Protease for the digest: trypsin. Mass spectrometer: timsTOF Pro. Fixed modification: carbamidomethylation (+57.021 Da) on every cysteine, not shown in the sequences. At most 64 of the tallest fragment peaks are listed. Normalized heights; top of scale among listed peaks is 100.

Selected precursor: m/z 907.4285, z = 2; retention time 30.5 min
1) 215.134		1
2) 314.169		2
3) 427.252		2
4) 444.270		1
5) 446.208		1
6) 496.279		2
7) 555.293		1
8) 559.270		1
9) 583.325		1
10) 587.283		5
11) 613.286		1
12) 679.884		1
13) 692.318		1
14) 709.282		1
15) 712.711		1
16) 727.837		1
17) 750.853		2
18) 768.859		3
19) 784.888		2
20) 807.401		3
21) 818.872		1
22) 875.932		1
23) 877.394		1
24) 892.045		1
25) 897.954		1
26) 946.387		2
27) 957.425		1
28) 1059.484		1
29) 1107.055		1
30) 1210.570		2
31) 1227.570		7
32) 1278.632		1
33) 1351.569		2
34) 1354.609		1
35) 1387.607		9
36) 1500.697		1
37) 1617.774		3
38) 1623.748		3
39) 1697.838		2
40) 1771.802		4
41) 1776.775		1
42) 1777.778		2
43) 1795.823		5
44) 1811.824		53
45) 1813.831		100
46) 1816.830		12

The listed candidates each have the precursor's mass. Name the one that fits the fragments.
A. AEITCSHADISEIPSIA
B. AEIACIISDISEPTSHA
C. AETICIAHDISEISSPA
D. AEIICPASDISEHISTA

Select D (AEIICPASDISEHISTA). How many b and y ions does each candidate match? 4 for A, 4 for B, 1 for C and 12 for D.

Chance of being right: 99%
Assignments:
1387.607,y_13
1227.570,y_12
587.283,b_5
807.401,y_15++
768.859,b_14++
1623.748,b_15
750.853,y_14++
427.252,b_4
314.169,b_3
1059.484,y_10
1500.697,y_14
957.425,b_9